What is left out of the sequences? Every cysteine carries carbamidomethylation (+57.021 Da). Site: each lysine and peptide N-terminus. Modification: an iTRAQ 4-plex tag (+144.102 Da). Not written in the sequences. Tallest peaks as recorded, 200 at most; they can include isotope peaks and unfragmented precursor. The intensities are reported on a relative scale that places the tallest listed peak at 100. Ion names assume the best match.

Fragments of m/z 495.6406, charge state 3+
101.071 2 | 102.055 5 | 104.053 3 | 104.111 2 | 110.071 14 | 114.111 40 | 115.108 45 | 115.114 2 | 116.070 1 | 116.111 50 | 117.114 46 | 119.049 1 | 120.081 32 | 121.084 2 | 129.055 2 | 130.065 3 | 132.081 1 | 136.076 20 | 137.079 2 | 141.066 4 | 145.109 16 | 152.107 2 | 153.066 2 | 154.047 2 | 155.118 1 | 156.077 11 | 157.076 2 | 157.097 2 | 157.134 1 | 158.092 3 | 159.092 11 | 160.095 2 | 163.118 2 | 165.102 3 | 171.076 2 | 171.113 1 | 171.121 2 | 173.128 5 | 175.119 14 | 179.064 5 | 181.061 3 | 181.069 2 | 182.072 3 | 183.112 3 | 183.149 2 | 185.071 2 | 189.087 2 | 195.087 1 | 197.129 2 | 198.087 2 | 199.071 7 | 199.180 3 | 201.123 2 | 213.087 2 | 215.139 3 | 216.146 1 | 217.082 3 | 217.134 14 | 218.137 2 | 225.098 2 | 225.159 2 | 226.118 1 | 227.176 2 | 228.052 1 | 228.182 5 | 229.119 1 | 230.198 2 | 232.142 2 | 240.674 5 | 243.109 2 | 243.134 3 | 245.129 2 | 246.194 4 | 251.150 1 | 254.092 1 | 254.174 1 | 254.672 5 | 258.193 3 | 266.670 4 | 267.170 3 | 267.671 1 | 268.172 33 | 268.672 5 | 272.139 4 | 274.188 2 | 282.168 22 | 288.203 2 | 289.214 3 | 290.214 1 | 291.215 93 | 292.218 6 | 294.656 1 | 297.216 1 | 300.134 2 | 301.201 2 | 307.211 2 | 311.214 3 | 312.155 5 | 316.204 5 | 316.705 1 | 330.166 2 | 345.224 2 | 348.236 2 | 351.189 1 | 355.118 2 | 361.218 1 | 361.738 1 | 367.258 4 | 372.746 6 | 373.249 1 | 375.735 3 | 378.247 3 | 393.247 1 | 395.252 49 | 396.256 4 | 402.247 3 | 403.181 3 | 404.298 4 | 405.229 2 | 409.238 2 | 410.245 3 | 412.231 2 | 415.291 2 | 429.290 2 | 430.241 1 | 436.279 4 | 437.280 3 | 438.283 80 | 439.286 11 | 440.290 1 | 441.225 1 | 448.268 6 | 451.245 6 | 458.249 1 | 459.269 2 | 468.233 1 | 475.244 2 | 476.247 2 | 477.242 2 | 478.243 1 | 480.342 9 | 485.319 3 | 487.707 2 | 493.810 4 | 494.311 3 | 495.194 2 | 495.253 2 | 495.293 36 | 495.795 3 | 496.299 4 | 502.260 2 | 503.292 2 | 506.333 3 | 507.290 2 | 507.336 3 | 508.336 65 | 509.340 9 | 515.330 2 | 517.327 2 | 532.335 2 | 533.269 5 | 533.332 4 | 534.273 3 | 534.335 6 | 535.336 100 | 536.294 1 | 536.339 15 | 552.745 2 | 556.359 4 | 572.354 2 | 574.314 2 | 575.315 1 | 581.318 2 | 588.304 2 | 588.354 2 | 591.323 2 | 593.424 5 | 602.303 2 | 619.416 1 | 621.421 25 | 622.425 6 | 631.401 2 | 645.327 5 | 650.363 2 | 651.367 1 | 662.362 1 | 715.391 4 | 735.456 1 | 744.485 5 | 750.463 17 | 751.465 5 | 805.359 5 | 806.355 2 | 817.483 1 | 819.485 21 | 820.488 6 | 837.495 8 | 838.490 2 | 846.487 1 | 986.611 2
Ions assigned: 102.055 imm. E, 110.071 imm. H, 114.111 tag reporter, 115.108 tag reporter, 115.114 tag reporter, 116.111 tag reporter, 117.114 tag reporter, 120.081 imm. F, 121.084 imm. F M+1, 145.109 intact tag, 173.128 SI-CO internal, 183.112 SI-H2O internal, 189.087 ES-CO internal, 199.071 ES-H2O internal, 199.180 IL-CO internal, 201.123 SI internal, 215.139 LE-CO internal, 217.082 ES internal, 217.134 PF-CO internal, 218.137 PF-CO internal M+1, 227.176 IL internal, 243.134 LE internal, 245.129 PF internal, 254.174 a1+, 254.672 b3++, 268.172 y3++, 268.672 y3++ M+1, 274.188 y1-NH3+, 282.168 b1+, 291.215 y1+, 292.218 y1+ M+1, 311.214 b4++, 312.155 LES-H2O internal, 316.204 y4-NH3++, 316.705 y4-NH3++ M+1, 330.166 LES internal, 367.258 a2+, 375.735 b5++, 395.252 b2+, 396.256 b2+ M+1, 410.245 b6-H2O++, 438.283 y2+, 439.286 y2+ M+1, 440.290 y2+ M+2, 480.342 a3+, 508.336 b3+, 509.340 b3+ M+1, 517.327 y3-H2O+, 535.336 y3+, 536.339 y3+ M+1, 593.424 a4+, 621.421 b4+, 622.425 b4+ M+1, 735.456 y5+, 750.463 b5+, 751.465 b5+ M+1, 819.485 b6-H2O+, 820.488 b6-H2O+ M+1, 837.495 b6+, 846.487 y6-H2O+
Putative IDs:
1) HILLESIPFK | 0.99
Mods: only the fixed ones; Calculated monoisotopic mass: 1483.9006 Da; Error: -0.4 ppm; Bonds covered: 9 of 9; Protein: A kinase (PRKA) anchor protein 14 (Akap14, Q3V0I7); Location: 525-534; Organism: Mus musculus; Neutral mass: 1483.900 Da

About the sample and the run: The sample analysed here came from Mus musculus. Experimental condition: material: sperm; itraq mix: Cmtm4 knockout and wild type. The peptides result from digestion with trypsin. Instrument used: Q Exactive.